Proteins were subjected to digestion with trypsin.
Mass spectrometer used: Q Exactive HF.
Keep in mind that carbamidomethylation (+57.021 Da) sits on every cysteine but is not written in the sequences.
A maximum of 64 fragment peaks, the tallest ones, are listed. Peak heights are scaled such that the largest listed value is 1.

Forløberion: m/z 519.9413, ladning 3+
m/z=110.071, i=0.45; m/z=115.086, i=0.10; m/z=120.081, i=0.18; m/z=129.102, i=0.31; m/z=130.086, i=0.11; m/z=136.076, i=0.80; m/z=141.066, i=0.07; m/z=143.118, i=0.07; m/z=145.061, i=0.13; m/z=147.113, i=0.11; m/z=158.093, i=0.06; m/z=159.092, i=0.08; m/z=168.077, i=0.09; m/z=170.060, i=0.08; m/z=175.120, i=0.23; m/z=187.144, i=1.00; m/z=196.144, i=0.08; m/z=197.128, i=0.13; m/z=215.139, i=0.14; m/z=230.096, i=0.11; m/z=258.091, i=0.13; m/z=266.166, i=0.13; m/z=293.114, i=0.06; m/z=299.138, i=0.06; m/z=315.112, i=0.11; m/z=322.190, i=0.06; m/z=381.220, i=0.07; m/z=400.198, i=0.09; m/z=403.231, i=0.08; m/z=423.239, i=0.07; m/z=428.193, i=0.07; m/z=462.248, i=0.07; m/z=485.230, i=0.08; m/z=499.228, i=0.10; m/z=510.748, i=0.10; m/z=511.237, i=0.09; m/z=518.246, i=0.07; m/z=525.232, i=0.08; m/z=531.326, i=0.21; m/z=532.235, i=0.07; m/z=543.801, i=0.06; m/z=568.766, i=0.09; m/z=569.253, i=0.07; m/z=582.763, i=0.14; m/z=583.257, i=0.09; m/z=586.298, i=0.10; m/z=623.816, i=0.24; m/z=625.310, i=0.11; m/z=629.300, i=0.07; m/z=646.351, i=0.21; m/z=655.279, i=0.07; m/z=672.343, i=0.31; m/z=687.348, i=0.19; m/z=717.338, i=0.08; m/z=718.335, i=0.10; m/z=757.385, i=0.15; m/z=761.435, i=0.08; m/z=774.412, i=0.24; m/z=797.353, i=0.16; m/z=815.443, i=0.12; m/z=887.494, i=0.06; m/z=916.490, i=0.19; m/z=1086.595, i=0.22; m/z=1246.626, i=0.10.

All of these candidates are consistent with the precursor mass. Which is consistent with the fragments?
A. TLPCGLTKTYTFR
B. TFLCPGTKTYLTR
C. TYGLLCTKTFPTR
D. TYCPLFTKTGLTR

A: TLPCGLTKTYTFR.

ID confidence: high
Assignments: 175.120: y1, 322.190: y2, 423.239: y3, 586.298: y4, 687.348: y5, 815.443: y6, 916.490: y7, 1086.595: y9, 543.801: y9++, 1246.626: y10, 623.816: y10++, 672.343: y11++, 215.139: b2, 158.093: y1-NH3, 197.128: b2-H2O, 511.237: b5-H2O, 187.144: a2, 230.096: int(PC-CO), 258.091: int(PC), 315.112: int(PCG), 428.193: int(LPCG), 120.081: immonium F, 136.076: immonium Y